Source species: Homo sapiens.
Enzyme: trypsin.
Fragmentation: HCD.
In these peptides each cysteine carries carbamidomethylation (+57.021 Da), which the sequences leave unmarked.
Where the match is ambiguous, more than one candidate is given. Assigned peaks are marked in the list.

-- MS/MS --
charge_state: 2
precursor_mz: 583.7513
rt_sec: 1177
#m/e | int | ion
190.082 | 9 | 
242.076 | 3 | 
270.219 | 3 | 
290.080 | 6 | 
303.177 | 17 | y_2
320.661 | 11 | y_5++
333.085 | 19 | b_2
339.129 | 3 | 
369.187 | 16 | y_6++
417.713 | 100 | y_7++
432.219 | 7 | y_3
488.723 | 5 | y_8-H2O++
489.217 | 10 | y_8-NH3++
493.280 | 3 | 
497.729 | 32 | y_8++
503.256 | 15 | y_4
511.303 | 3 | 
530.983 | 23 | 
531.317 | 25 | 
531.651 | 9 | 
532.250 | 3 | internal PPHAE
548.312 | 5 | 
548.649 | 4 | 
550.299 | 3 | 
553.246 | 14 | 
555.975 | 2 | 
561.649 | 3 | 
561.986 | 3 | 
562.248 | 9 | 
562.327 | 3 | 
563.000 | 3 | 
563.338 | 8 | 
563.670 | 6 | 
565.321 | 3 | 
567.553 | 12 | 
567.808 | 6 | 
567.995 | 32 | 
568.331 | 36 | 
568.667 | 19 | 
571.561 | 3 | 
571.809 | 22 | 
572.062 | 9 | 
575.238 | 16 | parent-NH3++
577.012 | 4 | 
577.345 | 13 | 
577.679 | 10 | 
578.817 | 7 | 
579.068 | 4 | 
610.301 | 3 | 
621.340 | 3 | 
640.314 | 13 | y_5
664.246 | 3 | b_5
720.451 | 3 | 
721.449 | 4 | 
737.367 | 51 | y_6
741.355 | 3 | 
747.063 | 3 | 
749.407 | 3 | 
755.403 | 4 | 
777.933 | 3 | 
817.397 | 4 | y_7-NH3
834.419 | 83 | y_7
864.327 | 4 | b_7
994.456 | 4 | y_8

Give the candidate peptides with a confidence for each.
- [+43.0058]-ECPPHAEQR, probability 99%

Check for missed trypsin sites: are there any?
The peptide contains none.